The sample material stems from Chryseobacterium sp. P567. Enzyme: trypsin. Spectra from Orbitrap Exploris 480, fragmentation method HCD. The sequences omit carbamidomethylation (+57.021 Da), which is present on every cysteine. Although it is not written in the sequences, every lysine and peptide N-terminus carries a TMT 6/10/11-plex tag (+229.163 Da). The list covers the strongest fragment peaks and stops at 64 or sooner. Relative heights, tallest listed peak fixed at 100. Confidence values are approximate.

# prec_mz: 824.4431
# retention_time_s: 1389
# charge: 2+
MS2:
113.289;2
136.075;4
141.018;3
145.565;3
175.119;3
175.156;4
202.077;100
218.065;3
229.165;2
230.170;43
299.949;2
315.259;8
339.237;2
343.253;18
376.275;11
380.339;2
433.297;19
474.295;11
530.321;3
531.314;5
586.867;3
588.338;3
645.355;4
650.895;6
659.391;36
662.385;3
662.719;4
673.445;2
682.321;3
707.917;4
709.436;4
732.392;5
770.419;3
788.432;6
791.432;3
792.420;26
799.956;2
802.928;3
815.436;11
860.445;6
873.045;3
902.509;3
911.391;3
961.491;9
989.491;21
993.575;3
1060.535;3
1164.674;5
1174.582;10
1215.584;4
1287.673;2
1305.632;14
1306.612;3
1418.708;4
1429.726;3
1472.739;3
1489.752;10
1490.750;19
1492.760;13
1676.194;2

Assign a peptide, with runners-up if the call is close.
#1 LMGGGSQEPEGK (confidence 99%)

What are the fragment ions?
230.170 = intact tag | 315.259 = a1 | 343.253 = b1 | 376.275 = y1 | 433.297 = y2 | 474.295 = b2 | 531.314 = b3 | 588.338 = b4 | 645.355 = b5 | 659.391 = y4 | 732.392 = b6 | 770.419 = y5-18 | 788.432 = y5 | 815.436 = p-18^2 | 860.445 = b7 | 961.491 = a8 | 989.491 = b8 | 1060.535 = y8 | 1174.582 = y10 | 1215.584 = b10 | 1305.632 = y11

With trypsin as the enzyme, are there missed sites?
The peptide contains none.

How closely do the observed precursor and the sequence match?
A theoretical m/z of 824.4425 puts the error at +0.8 ppm.

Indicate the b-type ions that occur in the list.
b1, b2, b3, b4, b5, b6, b7, b8 and b10.

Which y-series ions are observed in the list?
y1, y2, y4, y5, y8, y10 and y11.